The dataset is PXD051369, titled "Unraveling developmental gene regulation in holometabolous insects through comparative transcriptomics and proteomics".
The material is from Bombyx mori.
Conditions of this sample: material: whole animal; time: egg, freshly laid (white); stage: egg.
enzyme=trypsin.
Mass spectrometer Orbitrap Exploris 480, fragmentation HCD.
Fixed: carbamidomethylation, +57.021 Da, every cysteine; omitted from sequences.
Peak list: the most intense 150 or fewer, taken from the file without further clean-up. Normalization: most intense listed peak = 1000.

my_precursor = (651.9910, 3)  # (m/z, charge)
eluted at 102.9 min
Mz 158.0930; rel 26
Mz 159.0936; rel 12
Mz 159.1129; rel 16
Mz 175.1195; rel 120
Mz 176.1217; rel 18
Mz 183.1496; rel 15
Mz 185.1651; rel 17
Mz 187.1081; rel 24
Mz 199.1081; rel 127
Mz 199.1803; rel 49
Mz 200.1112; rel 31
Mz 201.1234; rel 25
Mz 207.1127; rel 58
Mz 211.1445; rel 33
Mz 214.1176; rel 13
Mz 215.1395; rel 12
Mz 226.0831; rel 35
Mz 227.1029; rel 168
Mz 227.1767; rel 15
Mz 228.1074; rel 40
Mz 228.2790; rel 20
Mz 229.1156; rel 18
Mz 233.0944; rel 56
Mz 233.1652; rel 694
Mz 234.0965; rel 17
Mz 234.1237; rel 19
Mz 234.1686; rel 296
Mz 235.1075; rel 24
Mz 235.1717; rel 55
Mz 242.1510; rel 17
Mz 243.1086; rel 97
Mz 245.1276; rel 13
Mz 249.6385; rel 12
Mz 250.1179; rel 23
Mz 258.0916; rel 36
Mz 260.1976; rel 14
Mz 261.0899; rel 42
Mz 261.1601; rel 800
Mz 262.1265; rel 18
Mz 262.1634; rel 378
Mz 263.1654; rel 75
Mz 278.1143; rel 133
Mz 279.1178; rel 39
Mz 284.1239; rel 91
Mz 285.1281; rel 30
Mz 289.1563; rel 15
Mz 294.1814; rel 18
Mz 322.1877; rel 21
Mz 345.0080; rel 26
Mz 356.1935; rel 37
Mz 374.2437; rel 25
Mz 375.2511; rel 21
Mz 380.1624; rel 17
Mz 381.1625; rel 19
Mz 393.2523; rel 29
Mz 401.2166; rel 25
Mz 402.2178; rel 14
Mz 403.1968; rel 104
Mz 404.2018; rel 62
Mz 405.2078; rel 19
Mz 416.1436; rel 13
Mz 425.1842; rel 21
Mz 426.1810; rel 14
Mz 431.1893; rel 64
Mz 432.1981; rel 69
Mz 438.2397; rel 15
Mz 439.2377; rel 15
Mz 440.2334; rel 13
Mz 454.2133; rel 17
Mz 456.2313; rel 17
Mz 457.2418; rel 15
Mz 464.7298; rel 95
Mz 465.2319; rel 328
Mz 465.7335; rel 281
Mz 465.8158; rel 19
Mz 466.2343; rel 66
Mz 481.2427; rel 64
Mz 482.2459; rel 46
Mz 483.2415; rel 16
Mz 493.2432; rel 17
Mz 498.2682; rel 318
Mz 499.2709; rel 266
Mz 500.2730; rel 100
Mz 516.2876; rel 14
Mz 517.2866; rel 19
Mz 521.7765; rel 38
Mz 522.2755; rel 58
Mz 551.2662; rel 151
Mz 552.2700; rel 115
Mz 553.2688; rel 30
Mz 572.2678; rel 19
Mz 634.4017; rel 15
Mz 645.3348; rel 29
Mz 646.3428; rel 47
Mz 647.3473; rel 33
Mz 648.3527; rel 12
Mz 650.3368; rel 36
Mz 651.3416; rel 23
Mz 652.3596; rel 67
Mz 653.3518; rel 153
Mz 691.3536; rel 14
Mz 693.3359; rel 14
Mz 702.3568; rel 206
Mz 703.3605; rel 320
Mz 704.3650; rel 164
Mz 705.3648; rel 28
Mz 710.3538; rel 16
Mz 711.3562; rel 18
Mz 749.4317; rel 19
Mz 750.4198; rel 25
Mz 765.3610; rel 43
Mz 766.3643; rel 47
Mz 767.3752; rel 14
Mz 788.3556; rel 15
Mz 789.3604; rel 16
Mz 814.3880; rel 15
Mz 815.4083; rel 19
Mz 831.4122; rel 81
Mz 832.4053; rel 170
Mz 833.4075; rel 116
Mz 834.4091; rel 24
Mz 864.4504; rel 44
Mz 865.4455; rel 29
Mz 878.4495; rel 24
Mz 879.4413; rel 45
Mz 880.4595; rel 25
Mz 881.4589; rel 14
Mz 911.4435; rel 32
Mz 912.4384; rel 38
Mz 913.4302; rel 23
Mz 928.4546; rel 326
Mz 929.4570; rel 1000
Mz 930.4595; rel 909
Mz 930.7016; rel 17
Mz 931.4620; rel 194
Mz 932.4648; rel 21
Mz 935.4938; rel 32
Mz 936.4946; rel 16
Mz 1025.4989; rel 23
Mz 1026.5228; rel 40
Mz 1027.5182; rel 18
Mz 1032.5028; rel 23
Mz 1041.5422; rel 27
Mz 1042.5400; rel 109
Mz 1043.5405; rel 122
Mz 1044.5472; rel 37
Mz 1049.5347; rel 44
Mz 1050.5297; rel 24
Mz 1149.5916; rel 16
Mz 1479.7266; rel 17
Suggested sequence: NQITDFSVNADDLQFVK
How sure: 99%
Molecular formula: C86H132N22O30
Theoretical neutral mass: 1952.9480 Da
Bond coverage: 11 of 16
Protein match: Uncharacterized protein (A0A8R1WG48)
Protein positions: 367-383
Protein's organism: Bombyx mori
Marked peaks:
y3 +FVK 393.25
y4(2+) +Q 261.16
y5 +L 634.40
y6 +D 749.43
y7 +D 864.45
y8 +A 935.49
y9 +N 1049.53
b2 +NQ 243.11
b3 +I 356.19
b4 +T 457.24
b5 +D 572.27
y9-NH3 1032.50
y13-H2O 1479.73
y16-H2O(2+) 911.44
b2-NH3 226.08
b4-H2O 439.24
b7-H2O 788.36
b7-NH3 789.36
y8 13C 936.49
y9 13C 1050.53
Likely interfering peptide: YNFLDVPCFK, 2+, precursor 651.81. Ions: b2 278.11, y2 294.18, b3 425.18, y3 454.21, y4 551.27, y5 650.34, y6 765.36, y7 878.45